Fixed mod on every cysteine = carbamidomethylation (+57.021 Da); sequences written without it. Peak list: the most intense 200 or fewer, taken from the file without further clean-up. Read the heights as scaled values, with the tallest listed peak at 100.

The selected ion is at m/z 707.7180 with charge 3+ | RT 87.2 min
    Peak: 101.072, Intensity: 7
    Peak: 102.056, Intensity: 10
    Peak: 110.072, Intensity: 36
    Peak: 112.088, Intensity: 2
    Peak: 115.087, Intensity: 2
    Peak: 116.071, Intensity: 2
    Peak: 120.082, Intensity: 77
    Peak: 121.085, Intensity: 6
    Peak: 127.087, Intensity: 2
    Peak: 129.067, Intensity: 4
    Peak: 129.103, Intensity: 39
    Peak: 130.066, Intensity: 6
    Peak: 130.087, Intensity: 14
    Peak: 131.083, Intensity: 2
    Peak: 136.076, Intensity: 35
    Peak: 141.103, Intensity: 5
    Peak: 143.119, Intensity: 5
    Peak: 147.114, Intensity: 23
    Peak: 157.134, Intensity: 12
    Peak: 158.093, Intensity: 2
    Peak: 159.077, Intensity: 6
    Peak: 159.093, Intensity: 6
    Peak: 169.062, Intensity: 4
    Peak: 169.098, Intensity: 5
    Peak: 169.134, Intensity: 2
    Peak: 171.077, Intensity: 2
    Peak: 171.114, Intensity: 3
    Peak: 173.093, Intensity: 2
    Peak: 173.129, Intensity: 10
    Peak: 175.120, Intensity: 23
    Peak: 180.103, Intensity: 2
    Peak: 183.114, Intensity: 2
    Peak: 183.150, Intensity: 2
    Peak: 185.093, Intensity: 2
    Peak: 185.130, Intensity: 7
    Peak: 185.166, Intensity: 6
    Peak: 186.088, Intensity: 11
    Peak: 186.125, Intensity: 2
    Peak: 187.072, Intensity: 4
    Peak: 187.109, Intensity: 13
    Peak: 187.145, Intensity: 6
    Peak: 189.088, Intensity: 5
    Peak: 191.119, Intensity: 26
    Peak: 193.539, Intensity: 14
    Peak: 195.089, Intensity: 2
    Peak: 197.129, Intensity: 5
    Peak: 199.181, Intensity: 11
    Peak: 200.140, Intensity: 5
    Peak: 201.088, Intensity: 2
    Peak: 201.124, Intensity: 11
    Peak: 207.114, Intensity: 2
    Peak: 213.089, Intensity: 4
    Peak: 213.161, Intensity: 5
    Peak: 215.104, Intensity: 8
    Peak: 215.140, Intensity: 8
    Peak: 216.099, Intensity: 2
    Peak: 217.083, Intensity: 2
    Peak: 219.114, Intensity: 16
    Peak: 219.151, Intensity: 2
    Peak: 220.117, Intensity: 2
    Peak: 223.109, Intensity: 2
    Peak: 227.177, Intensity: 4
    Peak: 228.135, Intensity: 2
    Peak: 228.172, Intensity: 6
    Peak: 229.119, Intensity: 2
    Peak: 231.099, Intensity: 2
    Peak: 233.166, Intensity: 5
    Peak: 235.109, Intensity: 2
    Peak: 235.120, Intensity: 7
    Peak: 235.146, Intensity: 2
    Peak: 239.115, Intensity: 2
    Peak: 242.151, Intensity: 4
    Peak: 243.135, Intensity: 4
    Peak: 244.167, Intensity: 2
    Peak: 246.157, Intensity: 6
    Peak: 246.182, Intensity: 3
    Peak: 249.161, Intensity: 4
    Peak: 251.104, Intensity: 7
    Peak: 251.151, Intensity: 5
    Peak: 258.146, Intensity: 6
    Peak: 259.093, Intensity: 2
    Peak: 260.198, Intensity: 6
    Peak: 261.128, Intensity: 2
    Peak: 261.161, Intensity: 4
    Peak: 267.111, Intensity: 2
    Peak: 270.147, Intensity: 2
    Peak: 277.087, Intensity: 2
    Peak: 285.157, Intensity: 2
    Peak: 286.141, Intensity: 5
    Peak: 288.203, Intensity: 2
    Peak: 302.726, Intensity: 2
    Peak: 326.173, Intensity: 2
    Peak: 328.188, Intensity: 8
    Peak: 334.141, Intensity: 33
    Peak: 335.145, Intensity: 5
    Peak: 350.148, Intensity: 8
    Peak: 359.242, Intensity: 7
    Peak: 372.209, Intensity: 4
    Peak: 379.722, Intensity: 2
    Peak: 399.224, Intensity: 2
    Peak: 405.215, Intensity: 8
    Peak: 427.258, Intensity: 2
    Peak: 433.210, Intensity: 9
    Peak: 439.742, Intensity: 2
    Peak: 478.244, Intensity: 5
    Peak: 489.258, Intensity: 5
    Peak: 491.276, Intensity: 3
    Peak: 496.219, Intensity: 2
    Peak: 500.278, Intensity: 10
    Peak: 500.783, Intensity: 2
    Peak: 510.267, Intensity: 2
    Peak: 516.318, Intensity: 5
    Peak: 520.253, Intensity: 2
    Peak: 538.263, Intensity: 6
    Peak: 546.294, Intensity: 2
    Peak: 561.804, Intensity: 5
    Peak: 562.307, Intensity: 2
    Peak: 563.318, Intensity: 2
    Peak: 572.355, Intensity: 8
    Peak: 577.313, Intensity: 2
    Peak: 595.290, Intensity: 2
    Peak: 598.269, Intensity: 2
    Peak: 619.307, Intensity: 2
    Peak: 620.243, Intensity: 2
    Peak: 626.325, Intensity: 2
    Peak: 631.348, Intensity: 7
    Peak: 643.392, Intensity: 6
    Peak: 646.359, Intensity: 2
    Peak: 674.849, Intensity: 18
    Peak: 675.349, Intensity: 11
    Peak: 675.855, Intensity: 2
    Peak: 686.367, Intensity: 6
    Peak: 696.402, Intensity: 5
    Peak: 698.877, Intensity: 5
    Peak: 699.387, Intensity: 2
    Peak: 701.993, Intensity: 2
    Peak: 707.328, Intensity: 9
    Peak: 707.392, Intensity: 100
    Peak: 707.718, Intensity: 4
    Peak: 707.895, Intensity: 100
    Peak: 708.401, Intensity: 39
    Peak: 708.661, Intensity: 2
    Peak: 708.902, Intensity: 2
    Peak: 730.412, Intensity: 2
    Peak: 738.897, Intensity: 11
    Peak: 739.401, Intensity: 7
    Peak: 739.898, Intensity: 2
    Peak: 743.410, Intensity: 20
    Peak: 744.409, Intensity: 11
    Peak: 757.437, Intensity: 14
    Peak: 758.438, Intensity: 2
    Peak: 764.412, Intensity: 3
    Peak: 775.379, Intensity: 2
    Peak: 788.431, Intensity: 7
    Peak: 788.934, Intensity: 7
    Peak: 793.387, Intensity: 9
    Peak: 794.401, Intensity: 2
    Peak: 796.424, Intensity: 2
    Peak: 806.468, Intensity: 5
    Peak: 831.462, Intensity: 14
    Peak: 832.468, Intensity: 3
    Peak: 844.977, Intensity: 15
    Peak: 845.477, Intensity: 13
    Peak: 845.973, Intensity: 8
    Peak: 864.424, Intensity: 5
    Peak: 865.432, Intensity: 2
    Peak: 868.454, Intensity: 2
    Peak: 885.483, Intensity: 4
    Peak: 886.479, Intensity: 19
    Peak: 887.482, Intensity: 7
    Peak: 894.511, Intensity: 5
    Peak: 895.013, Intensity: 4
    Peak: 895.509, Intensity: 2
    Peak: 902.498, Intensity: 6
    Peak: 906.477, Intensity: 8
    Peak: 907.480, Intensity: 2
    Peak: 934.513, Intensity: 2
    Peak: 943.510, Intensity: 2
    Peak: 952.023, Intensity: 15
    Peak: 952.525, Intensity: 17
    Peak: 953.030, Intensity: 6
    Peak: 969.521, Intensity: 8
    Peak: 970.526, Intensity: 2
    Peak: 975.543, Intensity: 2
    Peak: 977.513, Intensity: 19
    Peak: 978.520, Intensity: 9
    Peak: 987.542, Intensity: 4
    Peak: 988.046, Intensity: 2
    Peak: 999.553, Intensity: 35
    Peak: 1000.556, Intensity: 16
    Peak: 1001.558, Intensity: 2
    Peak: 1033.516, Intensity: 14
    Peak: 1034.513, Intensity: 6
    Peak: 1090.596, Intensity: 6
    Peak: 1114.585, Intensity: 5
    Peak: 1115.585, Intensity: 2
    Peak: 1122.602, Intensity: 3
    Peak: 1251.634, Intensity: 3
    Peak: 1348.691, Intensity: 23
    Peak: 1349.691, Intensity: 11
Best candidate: FADVIVKPHDPATVDEVLR
ID confidence: secure
Mods: none
Elemental formula: C96H153N25O29
Calculated mass: 2120.1266 Da
Precursor mass error: +2.6 ppm
Intensity explained: 45%
From protein: Cornulin (CRNN, Q9UBG3)
Species: Homo sapiens
Ions assigned: {"102.056": "imm(E)", "110.072": "imm(H)", "112.088": "imm(R-NH3)", "120.082": "imm(F)", "121.085": "imm(F) isotope", "141.103": "int(PA-CO)", "158.093": "y1-NH3+", "159.077": "int(AD-CO)", "169.098": "int(PA)", "173.093": "int(AT)", "173.129": "int(TV-CO)", "175.120": "y1+", "183.114": "int(TV-H2O)", "185.093": "int(DP-CO)", "185.166": "int(VI-CO)", "187.072": "int(AD)", "187.109": "int(DV-CO)", "191.119": "a2+", "201.124": "int(TV)", "213.089": "int(DP)", "213.161": "int(VI)", "215.104": "int(DV)", "219.114": "b2+", "220.117": "b2+ isotope", "228.172": "int(VK)", "229.119": "int(EV)", "235.120": "int(PH)", "270.147": "int(PAT)", "286.141": "int(ADV)", "288.203": "y2+", "328.188": "int(DVI)", "334.141": "b3+", "335.145": "b3+ isotope", "350.148": "int(PHD)", "399.224": "int(ADVI)", "405.215": "a4+", "427.258": "int(DVIV)", "433.210": "b4+", "478.244": "int(KPHD)", "491.276": "y9-H2O++", "500.278": "y9++", "500.783": "y9++ isotope", "516.318": "y4+", "546.294": "b5+", "561.804": "b10++", "562.307": "b10++ isotope", "626.325": "y11++", "631.348": "y5+", "674.849": "y12++", "675.349": "y12++ isotope", "675.855": "y12++ 2nd isotope", "707.718": "parent+++", "730.412": "y6+", "738.897": "y13++", "739.401": "y13++ isotope", "739.898": "y13++ 2nd isotope", "788.431": "y14++", "788.934": "y14++ isotope", "831.462": "y7+", "832.468": "y7+ isotope", "844.977": "y15++", "845.477": "y15++ isotope", "845.973": "y15++ 2nd isotope", "894.511": "y16++", "895.013": "y16++ isotope", "895.509": "y16++ 2nd isotope", "902.498": "y8+", "943.510": "y17-NH3++", "952.023": "y17++", "952.525": "y17++ isotope", "953.030": "y17++ 2nd isotope", "987.542": "y18++", "988.046": "y18++ isotope", "999.553": "y9+", "1000.556": "y9+ isotope", "1001.558": "y9+ 2nd isotope", "1114.585": "y10+", "1115.585": "y10+ isotope", "1122.602": "b10+", "1251.634": "y11+", "1348.691": "y12+", "1349.691": "y12+ isotope"}

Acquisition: Sample species: Homo sapiens. Sample conditions: material: saliva; clinical group: healthy; fraction: 8. Ion dissociation was performed by HCD.